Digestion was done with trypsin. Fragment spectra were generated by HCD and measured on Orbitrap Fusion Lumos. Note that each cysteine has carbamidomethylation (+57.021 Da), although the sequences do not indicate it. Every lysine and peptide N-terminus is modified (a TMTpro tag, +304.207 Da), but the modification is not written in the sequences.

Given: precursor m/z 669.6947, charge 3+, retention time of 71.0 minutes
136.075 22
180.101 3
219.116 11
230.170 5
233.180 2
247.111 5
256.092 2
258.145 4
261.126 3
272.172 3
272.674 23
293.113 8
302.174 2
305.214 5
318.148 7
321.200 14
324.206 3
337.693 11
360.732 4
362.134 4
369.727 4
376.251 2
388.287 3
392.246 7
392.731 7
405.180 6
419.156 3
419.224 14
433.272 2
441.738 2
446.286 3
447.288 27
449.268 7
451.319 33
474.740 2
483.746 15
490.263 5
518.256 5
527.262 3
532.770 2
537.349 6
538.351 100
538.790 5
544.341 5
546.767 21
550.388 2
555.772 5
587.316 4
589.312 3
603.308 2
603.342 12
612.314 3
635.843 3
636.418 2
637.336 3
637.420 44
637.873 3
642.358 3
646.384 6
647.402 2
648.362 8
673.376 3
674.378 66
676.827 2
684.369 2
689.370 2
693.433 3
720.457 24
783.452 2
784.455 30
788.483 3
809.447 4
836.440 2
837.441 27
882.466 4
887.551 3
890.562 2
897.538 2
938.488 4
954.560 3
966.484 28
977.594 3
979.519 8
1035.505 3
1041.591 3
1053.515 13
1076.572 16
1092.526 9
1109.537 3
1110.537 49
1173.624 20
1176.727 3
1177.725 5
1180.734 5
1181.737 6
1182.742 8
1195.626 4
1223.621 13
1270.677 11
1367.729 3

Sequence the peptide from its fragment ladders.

Neutral precursor mass: 2006.062 Da, from m/z 669.6947 at charge 3+.

y series, C-terminal residue first, counted from water plus a proton (19.018):
y1 451.319: +432.301 = K(+304.21)
y2 538.351: +87.032 = S
y3 637.420: +99.069 = V
y4 784.455: +147.035 = M(+15.99)
y5 897.538: +113.083 = L/I
y6 954.560: +57.022 = G
y7 1041.591: +87.031 = S
Last y ion to whole peptide (MH+): 965.48 = a gap, not read here

Series: b; read from: N-terminus; start: a proton (1.007):
b1 392.246: +391.239 = S with the terminal +304.21
b2 449.268: +57.022 = G
b4 603.342: +154.074 = a gap consistent with G + P
b5 674.378: +71.036 = A
b6 837.441: +163.063 = Y
b7 966.484: +129.043 = E
b8 1053.515: +87.031 = S
b9 1110.537: +57.022 = G
b10 1223.621: +113.084 = L/I

The steps fix SG[154.074]AYESGLM[Oxidation]VSK, where a mass stands for residues that they leave open. L is written for L/I.

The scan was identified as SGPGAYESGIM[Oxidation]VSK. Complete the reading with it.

154.074 = PG (calculated 154.074)
Calculated mass 2006.064 Da; observed 2006.062 Da.

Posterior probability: 0.99
Marked peaks:
- y1, 451.319
- y2, 538.351
- y3, 637.420
- y4, 784.455
- y4(2+), 392.731
- y5, 897.538
- y6, 954.560
- y7, 1041.591
- b1, 392.246
- b2, 449.268
- b4, 603.342
- b5, 674.378
- b6, 837.441
- b7, 966.484
- b8, 1053.515
- b9, 1110.537
- b10, 1223.621
- y4-CH4SO, 720.457
- y4-CH4SO(2+), 360.732
- y6-CH4SO, 890.562
- y7-CH4SO, 977.594
- b8-H2O, 1035.505
- b9-H2O, 1092.526
- a5, 646.384
- a6, 809.447
- a7, 938.488
- a10, 1195.626
- prec-CH4SO(3+), 648.362
- internal-M[Oxidation]V-CO, 219.116
- internal-M[Oxidation]V, 247.111
- internal-SGI, 258.145
- internal-IM[Oxidation], 261.126
- internal-YE, 293.113
- internal-GIM[Oxidation], 318.148
- internal-SGIM[Oxidation], 405.180
- imm Y, 136.075
- whole tag, 305.214